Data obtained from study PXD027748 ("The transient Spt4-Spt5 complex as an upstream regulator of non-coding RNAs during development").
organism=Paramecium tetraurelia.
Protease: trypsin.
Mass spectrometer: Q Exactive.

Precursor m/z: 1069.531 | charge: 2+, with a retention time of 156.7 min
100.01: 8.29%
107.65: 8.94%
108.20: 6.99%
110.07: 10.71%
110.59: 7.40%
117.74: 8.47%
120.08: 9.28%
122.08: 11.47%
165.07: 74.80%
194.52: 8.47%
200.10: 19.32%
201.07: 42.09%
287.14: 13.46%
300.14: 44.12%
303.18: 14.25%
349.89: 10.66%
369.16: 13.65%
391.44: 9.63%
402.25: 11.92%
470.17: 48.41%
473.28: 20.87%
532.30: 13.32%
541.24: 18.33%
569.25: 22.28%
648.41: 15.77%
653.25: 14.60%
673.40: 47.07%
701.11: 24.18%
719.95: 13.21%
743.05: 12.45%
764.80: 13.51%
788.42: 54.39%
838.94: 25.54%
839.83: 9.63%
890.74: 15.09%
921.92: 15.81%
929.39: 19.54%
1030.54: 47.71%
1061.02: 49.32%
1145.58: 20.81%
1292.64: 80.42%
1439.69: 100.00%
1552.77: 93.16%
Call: QASPCVLFFDELDSIAVQR
Match confidence: 0.99
Alternatives: none
Mods: none; Calculated monoisotopic mass: 2137.0514 Da; Bond coverage: 12 of 18; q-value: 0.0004; Precursor neutral mass: 2137.047 Da
Explained peaks: 120.08 = imm F | 200.10 = b(2) | 201.07 = internal PC | 287.14 = b(3) | 300.14 = internal PCV | 303.18 = y(2) | 402.25 = y(3) | 470.17 = b(5)-NH3 | 473.28 = y(4) | 569.25 = b(6)-NH3 | 673.40 = y(6) | 788.42 = y(7) | 1030.54 = y(9) | 1061.02 = precursor-NH3++ | 1145.58 = y(10) | 1292.64 = y(11) | 1439.69 = y(12) | 1552.77 = y(13)